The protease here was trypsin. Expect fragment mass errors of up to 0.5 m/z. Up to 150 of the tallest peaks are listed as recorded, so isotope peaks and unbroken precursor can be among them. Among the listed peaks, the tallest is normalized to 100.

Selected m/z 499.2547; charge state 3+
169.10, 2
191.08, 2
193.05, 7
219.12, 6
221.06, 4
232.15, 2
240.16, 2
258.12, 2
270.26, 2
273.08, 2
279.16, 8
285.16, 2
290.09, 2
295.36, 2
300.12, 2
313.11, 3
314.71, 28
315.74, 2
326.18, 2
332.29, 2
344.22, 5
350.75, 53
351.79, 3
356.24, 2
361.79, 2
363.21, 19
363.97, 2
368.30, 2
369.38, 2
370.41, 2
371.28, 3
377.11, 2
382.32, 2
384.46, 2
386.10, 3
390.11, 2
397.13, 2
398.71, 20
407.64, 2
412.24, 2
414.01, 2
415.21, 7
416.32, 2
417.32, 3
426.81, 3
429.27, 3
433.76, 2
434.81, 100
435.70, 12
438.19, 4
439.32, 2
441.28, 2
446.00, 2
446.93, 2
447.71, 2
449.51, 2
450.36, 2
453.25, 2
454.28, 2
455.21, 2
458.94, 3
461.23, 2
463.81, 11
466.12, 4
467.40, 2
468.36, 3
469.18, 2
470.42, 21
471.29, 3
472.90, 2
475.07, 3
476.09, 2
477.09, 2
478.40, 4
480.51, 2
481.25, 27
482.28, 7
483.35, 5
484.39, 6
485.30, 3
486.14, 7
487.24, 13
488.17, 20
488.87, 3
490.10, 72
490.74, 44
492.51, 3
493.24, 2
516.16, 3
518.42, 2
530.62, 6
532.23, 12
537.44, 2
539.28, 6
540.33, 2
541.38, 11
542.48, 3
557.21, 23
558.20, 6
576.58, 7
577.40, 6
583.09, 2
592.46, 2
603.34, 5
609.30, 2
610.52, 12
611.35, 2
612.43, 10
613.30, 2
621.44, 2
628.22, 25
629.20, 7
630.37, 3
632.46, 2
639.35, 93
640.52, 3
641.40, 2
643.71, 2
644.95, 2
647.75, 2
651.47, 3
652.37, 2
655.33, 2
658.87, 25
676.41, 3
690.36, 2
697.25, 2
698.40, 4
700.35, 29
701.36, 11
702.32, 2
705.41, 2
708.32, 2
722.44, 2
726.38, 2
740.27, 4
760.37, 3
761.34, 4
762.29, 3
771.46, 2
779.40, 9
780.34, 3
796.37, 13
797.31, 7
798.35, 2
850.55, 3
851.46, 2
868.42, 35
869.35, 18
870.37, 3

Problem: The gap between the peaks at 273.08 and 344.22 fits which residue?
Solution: Delta = 71.14; match: alanine (A) (residue mass 71.04).

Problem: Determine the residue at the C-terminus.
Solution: Lysine, written K.

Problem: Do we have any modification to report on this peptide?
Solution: No, there is none to report.

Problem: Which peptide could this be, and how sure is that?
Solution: SGGAAAAAAPAPAAEAGGK
Conf.: 0.99
Runners-up: none

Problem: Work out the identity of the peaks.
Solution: b4 = 273.08; b9^2 = 314.71; b5 = 344.22; y8^2 = 350.75; b10^2 = 363.21; b11^2 = 398.71; b6 = 415.21; b6+i = 416.32; y10^2 = 434.81; y5 = 461.23; y11^2 = 470.42; b7 = 486.14; y6 = 532.23; y13^2 = 541.38; b8 = 557.21; b8+i = 558.20; y15^2 = 612.43; b9 = 628.22; b9+i = 629.20; y8 = 700.35; y8+i = 701.36; y9 = 771.46; b11 = 796.37; b11+i = 797.31; y10 = 868.42; y10+i = 869.35

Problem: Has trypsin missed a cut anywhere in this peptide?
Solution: No.